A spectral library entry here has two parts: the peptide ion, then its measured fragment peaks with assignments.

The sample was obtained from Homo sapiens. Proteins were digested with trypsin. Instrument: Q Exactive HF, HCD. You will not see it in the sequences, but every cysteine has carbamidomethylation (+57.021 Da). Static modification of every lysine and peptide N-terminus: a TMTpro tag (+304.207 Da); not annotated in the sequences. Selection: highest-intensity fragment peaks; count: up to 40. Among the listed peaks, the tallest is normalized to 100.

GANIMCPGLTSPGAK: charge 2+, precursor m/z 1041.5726
	{230.171, 15}
	{232.177, 4}
	{233.181, 9}
	{305.215, 11} "tag ion"
	{351.203, 3}
	{362.236, 12} "b1"
	{388.289, 4}
	{405.279, 4} "a2"
	{433.274, 13} "b2"
	{451.321, 31} "y1"
	{519.322, 4} "a3"
	{522.357, 9} "y2"
	{547.317, 44} "b3"
	{548.309, 5}
	{579.379, 6} "y3"
	{632.406, 21} "a4"
	{660.401, 47} "b4"
	{675.432, 4}
	{676.432, 100} "y4"
	{763.464, 34} "y5"
	{791.442, 41} "b5"
	{808.467, 3}
	{860.464, 8}
	{864.513, 17} "y6"
	{923.479, 19} "a6"
	{951.473, 43} "b6"
	{977.600, 4} "y7"
	{1034.622, 5} "y8"
	{1105.549, 8} "b8"
	{1131.672, 40} "y9"
	{1190.635, 5} "a9"
	{1218.633, 9} "b9"
	{1291.702, 9} "y10"
	{1319.680, 6} "b10"
	{1388.705, 4} "b11-H2O"
	{1406.711, 5} "b11"
	{1422.740, 5} "y11"
	{1920.998, 4}
	{1922.005, 9}
	{1927.023, 7}
Estimated confidence: very high, 99%

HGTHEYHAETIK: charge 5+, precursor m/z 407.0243
	{102.055, 11} "imm E"
	{110.072, 84} "imm H"
	{201.087, 5} "int(AE)"
	{207.643, 15}
	{213.087, 3}
	{213.846, 8}
	{221.641, 10} "b1 2+"
	{230.170, 5}
	{230.967, 3}
	{233.181, 4}
	{284.122, 3}
	{305.215, 27} "tag ion"
	{323.225, 8}
	{346.202, 4}
	{355.207, 4}
	{369.204, 3} "b4 2+"
	{374.191, 6}
	{380.196, 28}
	{388.288, 10}
	{389.527, 16} "b7 3+"
	{404.284, 8}
	{419.728, 5}
	{430.173, 3} "int(HEY)"
	{433.726, 21} "b5 2+"
	{442.274, 8} "b1"
	{450.318, 4}
	{451.321, 100} "y1"
	{456.221, 6} "b9 3+"
	{483.898, 4}
	{484.235, 4}
	{499.295, 3} "b2"
	{501.261, 5}
	{506.252, 4} "b6-H2O 2+"
	{515.258, 22} "b6 2+"
	{569.791, 13}
	{583.787, 16} "b7 2+"
	{600.341, 5} "b3"
	{619.306, 3} "b8 2+"
	{866.448, 4} "b5"
	{1029.510, 6} "b6"
Estimated confidence: very high, 99%

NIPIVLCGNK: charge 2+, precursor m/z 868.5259
	{141.104, 6}
	{143.111, 6}
	{170.102, 5}
	{211.144, 5} "int(IP)"
	{230.170, 17}
	{233.181, 9}
	{305.214, 15} "tag ion"
	{310.213, 7} "int(PIV)"
	{319.194, 5}
	{388.288, 8}
	{391.263, 6} "a1"
	{419.258, 100} "b1"
	{451.320, 20} "y1"
	{504.347, 39} "a2"
	{532.342, 78} "b2"
	{565.363, 8} "y2"
	{622.385, 21} "y3"
	{629.395, 6} "b3"
	{714.484, 7} "a4"
	{742.479, 21} "b4"
	{782.416, 31} "y4"
	{841.549, 20} "b5"
	{860.015, 8} "parent-NH3 2+"
	{895.501, 28} "y5"
	{954.633, 9} "b6"
	{994.569, 17} "y6"
	{1050.585, 5}
	{1204.706, 50} "y8"
	{1317.792, 5} "y9"
	{1417.875, 5}
	{1560.939, 5}
	{1561.943, 8}
	{1564.939, 6}
	{1565.954, 8}
	{1566.960, 15}
	{1574.908, 18}
	{1575.912, 26}
	{1578.930, 6}
	{1579.931, 12}
	{1580.932, 28}
Estimated confidence: very high, 99%

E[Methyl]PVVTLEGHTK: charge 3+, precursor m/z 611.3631
	{110.072, 100} "imm H"
	{114.092, 9}
	{120.081, 10}
	{136.076, 13}
	{156.077, 15}
	{175.119, 43}
	{195.088, 14} "int(GH)"
	{197.129, 9} "int(PV)"
	{230.171, 24}
	{233.181, 18}
	{305.215, 34} "tag ion"
	{323.225, 19}
	{336.212, 15} "y3-H2O 2+"
	{345.218, 10} "y3 2+"
	{364.723, 9} "y4-H2O 2+"
	{404.284, 9}
	{418.298, 8}
	{448.273, 69} "b1"
	{451.321, 60} "y1"
	{552.369, 51} "y2"
	{555.310, 10}
	{562.353, 9}
	{602.312, 20}
	{616.400, 9} "a3"
	{644.395, 49} "b3"
	{654.378, 8}
	{689.427, 10} "y3"
	{743.465, 25} "b4"
	{746.449, 21} "y4"
	{826.502, 12} "b5-H2O"
	{844.512, 20} "b5"
	{875.494, 10} "y5"
	{1043.480, 18}
	{1048.493, 20}
	{1060.579, 13}
	{1061.580, 21}
	{1065.593, 19}
	{1066.602, 25}
	{1089.629, 8} "y7"
	{1143.662, 9} "b8"
Estimated confidence: high, 90%

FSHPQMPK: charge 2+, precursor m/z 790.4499
	{226.119, 11} "int(PQ)"
	{230.170, 11}
	{233.180, 15}
	{305.214, 16} "tag ion"
	{387.237, 5}
	{388.237, 5}
	{388.288, 6}
	{424.288, 12} "a1"
	{451.320, 18} "y1"
	{452.283, 33} "b1"
	{490.295, 4}
	{521.304, 7}
	{539.315, 36} "b2"
	{548.373, 100} "y2"
	{603.379, 4}
	{605.395, 10}
	{630.368, 5}
	{648.380, 37} "a3"
	{658.364, 16} "b3-H2O"
	{676.375, 62} "b3"
	{679.414, 24} "y3"
	{731.439, 8}
	{743.389, 8}
	{744.391, 10}
	{749.407, 5}
	{758.462, 10}
	{785.486, 8}
	{807.473, 5} "y4"
	{873.490, 6} "a5"
	{901.487, 23} "b5"
	{904.526, 72} "y5"
	{1004.533, 13} "a6"
	{1032.527, 21} "b6"
	{1361.798, 5}
	{1401.734, 5}
	{1402.735, 5}
	{1418.756, 23}
	{1419.758, 41}
	{1424.774, 16}
	{1425.780, 16}
Estimated confidence: very high, 99%